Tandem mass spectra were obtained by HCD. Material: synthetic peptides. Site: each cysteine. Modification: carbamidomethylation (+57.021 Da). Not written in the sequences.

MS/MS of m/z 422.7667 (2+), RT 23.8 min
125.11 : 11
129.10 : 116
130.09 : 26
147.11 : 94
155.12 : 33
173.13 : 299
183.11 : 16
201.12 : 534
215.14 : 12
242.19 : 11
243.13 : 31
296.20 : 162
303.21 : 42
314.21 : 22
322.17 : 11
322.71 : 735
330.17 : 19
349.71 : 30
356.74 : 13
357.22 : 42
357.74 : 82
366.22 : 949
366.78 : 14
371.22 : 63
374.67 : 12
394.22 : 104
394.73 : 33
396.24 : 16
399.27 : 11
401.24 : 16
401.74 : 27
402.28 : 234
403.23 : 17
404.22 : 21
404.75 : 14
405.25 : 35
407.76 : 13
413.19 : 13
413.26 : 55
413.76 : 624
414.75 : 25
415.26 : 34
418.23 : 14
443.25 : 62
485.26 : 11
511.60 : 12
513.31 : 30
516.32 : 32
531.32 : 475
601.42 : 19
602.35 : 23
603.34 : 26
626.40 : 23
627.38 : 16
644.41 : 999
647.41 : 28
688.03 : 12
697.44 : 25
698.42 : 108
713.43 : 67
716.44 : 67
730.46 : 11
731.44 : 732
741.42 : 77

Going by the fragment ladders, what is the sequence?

With a charge of 2+, the precursor at m/z 422.7667 amounts to 843.519 Da as a neutral molecule.

The y series is read from the C-terminus and starts from water plus a proton (19.018):
y1 147.11: +128.09 = K
y2 303.21: +156.10 = R
y3 402.28: +99.07 = V
y4 531.32: +129.04 = E
y5 644.41: +113.09 = L/I
y6 731.44: +87.03 = S
What is left from the last y ion to MH+: 113.09 = L/I

From the N-terminus, the b series, with one proton (1.007) as its origin:
b2 201.12: +200.11 = tentatively L/I + S, or T + V, order unknown
b3 314.21: +113.09 = L/I
b4 443.25: +129.04 = E
b6 698.42: +255.17 = tentatively R + V, order unknown
End of the b ladder to MH+ - H2O: 128.10 = K

Matched to LSLEVRK, 843.518 Da calc. Telling L from I takes more than these masses.

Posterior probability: 0.99
Annotated peaks: 129.10 (y1-H2O), 130.09 (y1-NH3), 147.11 (y1), 173.13 (a2), 183.11 (b2-H2O), 201.12 (b2), 215.14 (int(LE-CO)), 243.13 (int(LE)), 296.20 (b3-H2O), 303.21 (y2), 314.21 (b3), 322.71 (y5²⁺), 330.17 (int(SLE)), 349.71 (b6²⁺), 357.22 (y6-H2O²⁺), 366.22 (y6²⁺), 402.28 (y3), 413.76 (parent-H2O²⁺), 415.26 (a4), 443.25 (b4), 513.31 (y4-H2O), 531.32 (y4), 626.40 (y5-H2O), 627.38 (y5-NH3), 644.41 (y5), 698.42 (b6), 713.43 (y6-H2O), 731.44 (y6)